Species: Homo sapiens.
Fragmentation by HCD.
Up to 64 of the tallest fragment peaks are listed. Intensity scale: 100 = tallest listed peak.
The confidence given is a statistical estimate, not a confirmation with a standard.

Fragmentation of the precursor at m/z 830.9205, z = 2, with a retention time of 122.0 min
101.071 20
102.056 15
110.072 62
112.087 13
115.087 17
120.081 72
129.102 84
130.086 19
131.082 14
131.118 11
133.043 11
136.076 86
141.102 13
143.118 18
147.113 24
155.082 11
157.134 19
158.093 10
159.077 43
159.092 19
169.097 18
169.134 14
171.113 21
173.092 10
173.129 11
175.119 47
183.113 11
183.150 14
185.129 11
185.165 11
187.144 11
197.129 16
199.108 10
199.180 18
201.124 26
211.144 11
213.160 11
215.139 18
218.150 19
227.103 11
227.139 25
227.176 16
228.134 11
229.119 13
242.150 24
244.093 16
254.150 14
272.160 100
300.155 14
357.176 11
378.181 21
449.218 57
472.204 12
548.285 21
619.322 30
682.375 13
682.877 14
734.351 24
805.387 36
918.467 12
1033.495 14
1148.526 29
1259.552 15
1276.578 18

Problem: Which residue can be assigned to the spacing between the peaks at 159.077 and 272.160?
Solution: For a gap of 113.083, the match is leucine or isoleucine (L/I), with residue mass 113.084.

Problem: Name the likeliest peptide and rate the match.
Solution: SALLQDN[Deamidated]IADAVAC[Carbamidomethyl]AK (confident)

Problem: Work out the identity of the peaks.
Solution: 101.071 [imm. Q] | 129.102 [y1-H2O] | 130.086 [y1-NH3] | 131.082 [a2] | 133.043 [imm. C(cam)] | 147.113 [y1] | 159.077 [b2] | 201.124 [y2-NH3] | 218.150 [y2] | 242.150 [internal AVA] | 254.150 [b3-H2O] | 272.160 [b3] | 300.155 [internal N[Deamidated]IA] | 357.176 [internal LQD] | 378.181 [y3] | 449.218 [y4] | 472.204 [internal LQDN[Deamidated]] | 548.285 [y5] | 619.322 [y6] | 734.351 [y7] | 805.387 [y8] | 918.467 [y9] | 1033.495 [y10] | 1148.526 [y11] | 1259.552 [y12-NH3] | 1276.578 [y12]

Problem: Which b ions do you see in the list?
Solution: b2 and b3.